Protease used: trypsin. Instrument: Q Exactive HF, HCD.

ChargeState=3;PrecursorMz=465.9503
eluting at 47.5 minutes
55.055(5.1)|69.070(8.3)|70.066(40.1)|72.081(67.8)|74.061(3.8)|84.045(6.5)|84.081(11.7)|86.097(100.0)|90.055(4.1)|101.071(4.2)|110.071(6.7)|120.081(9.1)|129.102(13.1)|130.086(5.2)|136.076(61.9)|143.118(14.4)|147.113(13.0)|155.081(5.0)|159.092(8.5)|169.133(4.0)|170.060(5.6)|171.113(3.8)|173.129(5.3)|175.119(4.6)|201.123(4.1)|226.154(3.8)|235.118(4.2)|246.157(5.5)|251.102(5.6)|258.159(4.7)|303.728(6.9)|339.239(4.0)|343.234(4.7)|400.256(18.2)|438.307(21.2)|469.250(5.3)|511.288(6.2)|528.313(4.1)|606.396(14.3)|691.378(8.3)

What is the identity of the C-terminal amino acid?
K = lysine.

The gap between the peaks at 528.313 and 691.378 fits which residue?
Gap of 163.065 observed, consistent with residue mass 163.063 for tyrosine (Y).

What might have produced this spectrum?
KPIVPAVYQGPVK - very high, 99%

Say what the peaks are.
  70.066 P immonium
  72.081 V immonium
  74.061 y1++
  84.045 Q-NH3 immonium
  84.081 K-NH3 immonium
  86.097 L/I immonium
  101.071 Q immonium
  129.102 y1-H2O
  130.086 y1-NH3
  136.076 Y immonium
  143.118 int. AV-CO
  147.113 y1
  155.081 int. GP
  171.113 int. AV
  226.154 b2
  339.239 b3
  343.234 y3
  400.256 y4
  438.307 b4
  511.288 y5-NH3
  528.313 y5
  606.396 b6
  691.378 y6